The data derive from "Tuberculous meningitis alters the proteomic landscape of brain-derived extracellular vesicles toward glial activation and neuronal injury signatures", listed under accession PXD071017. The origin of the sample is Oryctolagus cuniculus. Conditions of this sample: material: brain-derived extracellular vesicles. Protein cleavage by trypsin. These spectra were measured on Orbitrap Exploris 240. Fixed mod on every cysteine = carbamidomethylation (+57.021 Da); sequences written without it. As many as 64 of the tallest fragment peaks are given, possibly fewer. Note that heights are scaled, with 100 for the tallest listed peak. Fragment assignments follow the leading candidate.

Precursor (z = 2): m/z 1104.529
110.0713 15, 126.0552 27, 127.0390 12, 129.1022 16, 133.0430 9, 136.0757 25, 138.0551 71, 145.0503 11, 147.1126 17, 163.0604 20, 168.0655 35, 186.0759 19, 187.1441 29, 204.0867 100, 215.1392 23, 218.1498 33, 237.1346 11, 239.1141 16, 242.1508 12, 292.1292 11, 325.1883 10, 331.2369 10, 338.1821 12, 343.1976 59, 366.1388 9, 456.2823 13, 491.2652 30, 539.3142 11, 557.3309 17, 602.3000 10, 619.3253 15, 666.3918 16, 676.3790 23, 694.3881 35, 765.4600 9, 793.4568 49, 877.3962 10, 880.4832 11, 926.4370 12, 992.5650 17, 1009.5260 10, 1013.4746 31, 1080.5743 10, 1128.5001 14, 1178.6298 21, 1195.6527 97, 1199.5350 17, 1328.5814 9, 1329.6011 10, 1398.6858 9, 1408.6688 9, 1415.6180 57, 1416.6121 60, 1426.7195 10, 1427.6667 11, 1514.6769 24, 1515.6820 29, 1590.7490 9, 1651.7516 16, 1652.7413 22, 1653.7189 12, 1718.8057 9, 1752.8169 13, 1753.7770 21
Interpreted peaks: y_1 +K = 147.11; y_2 +A = 218.15; y_3 +I = 331.24; y_4 +C = 491.27; y_5 +Q = 619.33; y_8 +GSY = 926.44; y_9 +S = 1013.47; y_10 +D = 1128.50; y_11 +A = 1199.54; y_12 +E = 1328.58; y_13 +S = 1415.62; y_14 +V = 1514.68; y_15 +H = 1651.75; b_2 +TL = 215.14; b_3 +Q = 343.20; b_4 +I = 456.28; b_5 +T = 557.33; b_6 +H = 694.39; b_7 +V = 793.46; b_8 +S = 880.48; b_9 +E = 1009.53; b_10 +A = 1080.57; y_1-H2O = 129.10; y_5-NH3 = 602.30; b_3-H2O = 325.19; b_5-H2O = 539.31; b_6-H2O = 676.38; b_14-H2O = 1408.67; a_2 = 187.14; a_6 = 666.39; a_7 = 765.46; int. HV = 237.13; int. TH = 239.11; int. LQ = 242.15; int. YQ = 292.13; int. THV = 338.18; Imm-H = 110.07; Imm-C(cam) = 133.04; Imm-Y = 136.08; y_13 iso1 = 1416.61; y_14 iso1 = 1515.68; y_15 iso1 = 1652.74
What it could be:
1. TLQITHVSEADSGSYQCIAK: confident, 99%
Mods: only the fixed ones; Chemical formula: C93H150N26O34S; Calculated monoisotopic mass: 2207.0528 Da; Cleavages seen: 16 of 19; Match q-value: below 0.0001; Organism: Oryctolagus cuniculus; Precursor neutral mass: 2207.043 Da